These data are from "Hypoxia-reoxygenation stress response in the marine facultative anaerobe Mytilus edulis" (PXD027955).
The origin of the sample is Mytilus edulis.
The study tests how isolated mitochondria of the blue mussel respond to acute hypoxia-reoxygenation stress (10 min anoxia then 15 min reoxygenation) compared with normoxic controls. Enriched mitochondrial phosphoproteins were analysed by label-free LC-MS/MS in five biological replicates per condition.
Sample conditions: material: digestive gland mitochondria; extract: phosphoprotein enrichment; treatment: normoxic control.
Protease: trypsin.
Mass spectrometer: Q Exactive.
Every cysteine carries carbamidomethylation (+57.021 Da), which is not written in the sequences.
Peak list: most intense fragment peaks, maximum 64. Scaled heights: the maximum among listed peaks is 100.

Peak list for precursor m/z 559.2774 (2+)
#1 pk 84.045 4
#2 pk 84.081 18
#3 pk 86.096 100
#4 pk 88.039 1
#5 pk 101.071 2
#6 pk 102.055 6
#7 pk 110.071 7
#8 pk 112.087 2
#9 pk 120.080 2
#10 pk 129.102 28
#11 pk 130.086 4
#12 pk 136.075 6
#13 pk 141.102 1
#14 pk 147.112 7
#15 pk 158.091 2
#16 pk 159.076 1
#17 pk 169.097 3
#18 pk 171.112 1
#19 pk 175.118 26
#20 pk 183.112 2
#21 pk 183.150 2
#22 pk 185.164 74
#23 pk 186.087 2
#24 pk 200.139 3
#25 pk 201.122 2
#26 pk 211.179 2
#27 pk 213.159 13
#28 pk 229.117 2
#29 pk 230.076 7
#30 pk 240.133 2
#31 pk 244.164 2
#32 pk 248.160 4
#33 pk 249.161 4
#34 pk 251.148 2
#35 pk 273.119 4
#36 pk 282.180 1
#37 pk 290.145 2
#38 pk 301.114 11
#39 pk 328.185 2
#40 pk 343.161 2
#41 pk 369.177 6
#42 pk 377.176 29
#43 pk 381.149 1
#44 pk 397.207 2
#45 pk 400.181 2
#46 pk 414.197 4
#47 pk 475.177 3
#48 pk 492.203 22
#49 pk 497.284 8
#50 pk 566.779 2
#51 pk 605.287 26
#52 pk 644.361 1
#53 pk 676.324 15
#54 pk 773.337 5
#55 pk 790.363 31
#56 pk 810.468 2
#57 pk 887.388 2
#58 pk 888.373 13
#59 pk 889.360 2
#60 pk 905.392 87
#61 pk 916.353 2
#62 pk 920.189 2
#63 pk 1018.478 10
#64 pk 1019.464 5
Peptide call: VIDNALDSDR
Estimated confidence: near certain, 99%
Also possible: none close
Elemental formula: C45H76N14O19
Theoretical neutral mass: 1116.5411 Da
Cleavages seen: 9 of 9
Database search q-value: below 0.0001
Protein match: Spectrin beta chain (MEDL_33066, A0A8S3SNE2)
Position in protein: 241-250
Organism: Mytilus edulis
Residues whose order the peaks leave open: none
Peak annotations: y1 = 175.118 | y2 = 290.145 | y3 = 377.176 | y4 = 492.203 | y5 = 605.287 | y6 = 676.324 | y7 = 790.363 | y8 = 905.392 | y9 = 1018.478 | b2 = 213.159 | b3 = 328.185 | y1-NH3 = 158.091 | y2-NH3 = 273.119 | y4-NH3 = 475.177 | y7-NH3 = 773.337 | y8-H2O = 887.388 | y8-NH3 = 888.373 | a2 = 185.164 | internal NA = 186.087 | internal ID-CO = 201.122 | internal ID = 229.117 | internal DN = 230.076 | internal DNA = 301.114 | internal IDN = 343.161 | internal IDNA = 414.197 | imm(L/I) = 86.096 | imm(D) = 88.039 | imm(R-NH3) = 112.087